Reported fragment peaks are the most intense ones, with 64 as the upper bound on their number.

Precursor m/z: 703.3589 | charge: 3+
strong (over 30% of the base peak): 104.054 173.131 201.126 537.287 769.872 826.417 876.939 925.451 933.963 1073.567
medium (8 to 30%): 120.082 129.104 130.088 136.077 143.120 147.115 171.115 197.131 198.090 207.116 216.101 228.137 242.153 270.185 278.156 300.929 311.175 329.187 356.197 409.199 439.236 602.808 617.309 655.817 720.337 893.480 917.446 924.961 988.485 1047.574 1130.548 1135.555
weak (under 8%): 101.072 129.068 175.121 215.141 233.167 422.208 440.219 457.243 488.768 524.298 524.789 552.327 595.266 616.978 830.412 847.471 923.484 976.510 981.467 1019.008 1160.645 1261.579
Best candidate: AGINTIVELTDRTEADMMK (99%)
Calculated monoisotopic mass: 2107.0289 Da | Bond coverage: 13 of 18 | Residues whose order the peaks leave open: L9-D11, R12-E14, A15-D16
Labelled peaks:
m/z 101.072: a2
m/z 104.054: imm(M)
m/z 129.068: b2
m/z 129.104: y1-18
m/z 130.088: y1-17
m/z 143.120: internal GI-28
m/z 147.115: y1
m/z 171.115: internal GI
m/z 197.131: internal TI-18
m/z 198.090: internal NT-18
m/z 215.141: internal TI
m/z 216.101: internal NT
m/z 228.137: internal IN
m/z 242.153: b3
m/z 278.156: y2
m/z 311.175: internal INT-18
m/z 329.187: internal INT
m/z 356.197: b4
m/z 409.199: y3
m/z 439.236: b5-18
m/z 440.219: b5-17
m/z 457.243: b5
m/z 595.266: y5
m/z 655.817: y11^2
m/z 720.337: y12^2
m/z 769.872: y13^2
m/z 826.417: y14^2
m/z 876.939: y15^2
m/z 924.961: y16-18^2
m/z 925.451: y16-17^2
m/z 933.963: y16^2
m/z 981.467: y8
m/z 1019.008: y18^2

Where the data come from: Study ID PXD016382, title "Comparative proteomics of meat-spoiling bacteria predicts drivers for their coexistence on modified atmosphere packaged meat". Experimental condition: material: bacterial cells; medium: meat simulation medium; time: exponential growth phase. enzyme=trypsin. Spectra were acquired by HCD fragmentation; the instrument was Q Exactive HF-X.